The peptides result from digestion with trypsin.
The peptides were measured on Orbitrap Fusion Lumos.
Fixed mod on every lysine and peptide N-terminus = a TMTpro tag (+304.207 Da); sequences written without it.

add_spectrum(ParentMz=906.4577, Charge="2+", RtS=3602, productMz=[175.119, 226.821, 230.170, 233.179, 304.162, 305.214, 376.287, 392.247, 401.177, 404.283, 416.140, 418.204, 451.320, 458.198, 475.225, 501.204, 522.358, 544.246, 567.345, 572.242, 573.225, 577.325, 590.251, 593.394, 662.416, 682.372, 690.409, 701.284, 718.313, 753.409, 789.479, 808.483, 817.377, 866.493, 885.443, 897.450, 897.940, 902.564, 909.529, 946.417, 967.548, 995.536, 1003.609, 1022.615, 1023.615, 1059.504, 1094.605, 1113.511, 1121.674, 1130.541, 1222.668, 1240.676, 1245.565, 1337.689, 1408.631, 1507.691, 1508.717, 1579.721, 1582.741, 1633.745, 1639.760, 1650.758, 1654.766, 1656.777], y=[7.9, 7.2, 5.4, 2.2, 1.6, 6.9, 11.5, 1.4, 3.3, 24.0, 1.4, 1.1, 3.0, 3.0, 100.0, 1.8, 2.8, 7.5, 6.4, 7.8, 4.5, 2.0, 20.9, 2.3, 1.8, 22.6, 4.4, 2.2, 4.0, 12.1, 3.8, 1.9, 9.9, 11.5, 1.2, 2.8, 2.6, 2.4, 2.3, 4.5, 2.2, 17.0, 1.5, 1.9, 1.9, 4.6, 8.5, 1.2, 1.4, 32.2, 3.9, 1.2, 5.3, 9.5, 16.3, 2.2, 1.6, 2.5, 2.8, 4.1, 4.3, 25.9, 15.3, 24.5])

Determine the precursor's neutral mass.
1810.901 Da = 2 × (m/z − 1.00728).

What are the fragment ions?
475.225 [y4+], 1130.541 [y10+], 404.283 [b1+], 682.372 [b3+], 590.251 [y5+], 995.536 [b6+], 1408.631 [y12+], 753.409 [b4+], 376.287 [a1+], 866.493 [b5+], 817.377 [y7+], 1337.689 [b9+], 1094.605 [b7+], 175.119 [y1+], 572.242 [y5-H2O+], 305.214 [tag ion], 567.345 [b2+], 1245.565 [y11+], 1059.504 [y9+], 573.225 [y5-NH3+], 946.417 [y8+], 718.313 [y6+], 1222.668 [b8+], 401.177 [y3-NH3+], 458.198 [y4-NH3+], 897.450 [precursor-H2O++], 897.940 [precursor-NH3++], 701.284 [y6-NH3+], 304.162 [y2+], 416.140 [internal N[Deamidated]GNE], 1113.511 [y10-NH3+], 418.204 [y3+]

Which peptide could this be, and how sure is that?
VYDALEVQN[Deamidated]GNER, 99%

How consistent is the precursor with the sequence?
That is an error of -0.7 ppm, since the calculated m/z is 906.4584.

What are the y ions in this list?
y1, y2, y3, y4, y5, y6, y7, y8, y9, y10, y11 and y12.